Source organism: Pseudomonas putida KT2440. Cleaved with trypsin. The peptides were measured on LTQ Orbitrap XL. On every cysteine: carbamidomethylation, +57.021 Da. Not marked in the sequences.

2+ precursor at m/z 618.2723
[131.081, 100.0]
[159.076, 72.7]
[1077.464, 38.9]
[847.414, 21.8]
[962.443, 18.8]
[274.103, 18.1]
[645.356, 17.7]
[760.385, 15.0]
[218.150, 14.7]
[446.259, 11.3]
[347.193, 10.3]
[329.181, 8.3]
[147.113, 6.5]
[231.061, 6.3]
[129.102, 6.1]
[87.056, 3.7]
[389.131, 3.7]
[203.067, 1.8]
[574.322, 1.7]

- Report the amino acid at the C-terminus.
  K, lysine.

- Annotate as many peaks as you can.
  {"y1-H2O": 129.102, "a2": 131.081, "y1": 147.113, "b2": 159.076, "internal DS": 203.067, "y2": 218.150, "internal DD": 231.061, "b3": 274.103, "y3-H2O": 329.181, "y3": 347.193, "b4": 389.131, "y4": 446.259, "y5": 574.322, "y6": 645.356, "y7": 760.385, "y8": 847.414, "y9": 962.443, "y10": 1077.464}

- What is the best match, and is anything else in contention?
  * SADDSDAQVEAK, firm

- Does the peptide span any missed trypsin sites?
  No missed sites.